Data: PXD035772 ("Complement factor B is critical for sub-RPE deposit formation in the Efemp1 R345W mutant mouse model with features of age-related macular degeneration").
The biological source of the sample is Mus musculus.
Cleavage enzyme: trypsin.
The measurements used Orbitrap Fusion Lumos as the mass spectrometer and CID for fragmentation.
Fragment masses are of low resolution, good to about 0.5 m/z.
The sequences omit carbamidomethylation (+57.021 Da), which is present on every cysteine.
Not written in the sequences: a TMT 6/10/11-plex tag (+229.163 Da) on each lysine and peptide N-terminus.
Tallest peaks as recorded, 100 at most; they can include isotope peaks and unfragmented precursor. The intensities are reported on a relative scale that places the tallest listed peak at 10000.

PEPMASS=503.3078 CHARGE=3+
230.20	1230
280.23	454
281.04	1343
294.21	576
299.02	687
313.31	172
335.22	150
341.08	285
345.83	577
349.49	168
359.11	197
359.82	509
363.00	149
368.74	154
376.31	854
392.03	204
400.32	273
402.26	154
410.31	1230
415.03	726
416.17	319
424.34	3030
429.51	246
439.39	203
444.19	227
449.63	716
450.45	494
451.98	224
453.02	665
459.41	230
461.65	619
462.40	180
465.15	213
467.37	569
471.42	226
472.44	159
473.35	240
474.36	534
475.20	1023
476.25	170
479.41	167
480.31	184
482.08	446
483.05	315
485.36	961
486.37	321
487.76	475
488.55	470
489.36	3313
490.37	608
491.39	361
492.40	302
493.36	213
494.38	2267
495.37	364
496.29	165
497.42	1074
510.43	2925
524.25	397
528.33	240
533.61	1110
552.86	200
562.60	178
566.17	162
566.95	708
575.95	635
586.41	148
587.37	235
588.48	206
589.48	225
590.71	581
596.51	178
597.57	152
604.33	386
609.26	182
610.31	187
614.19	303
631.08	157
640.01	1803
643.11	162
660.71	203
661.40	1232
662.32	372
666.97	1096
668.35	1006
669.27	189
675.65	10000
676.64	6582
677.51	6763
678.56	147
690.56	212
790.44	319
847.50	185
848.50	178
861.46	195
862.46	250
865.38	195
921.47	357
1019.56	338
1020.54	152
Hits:
#1 KMEGDLK (99%)
Mods: only the fixed ones; Share of listed intensity explained: 22%; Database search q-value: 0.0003; Source protein: Myosin, heavy chain 15 (Myh15, E9Q264); Residues: 1608-1614; Organism: Mus musculus; Order taken from the database: none
Identified fragments: y2 = 489.36, b3++ = 424.34, b5++ = 510.43, y4 = 661.40, p-H2O+++ = 497.42, y1 = 376.31, b6++ = 566.95, y2 isotope = 490.37, y3 = 604.33, y4 isotope = 662.32, y6 = 921.47, b5 = 1019.56, y5 = 790.44, a2 = 690.56, b5 isotope = 1020.54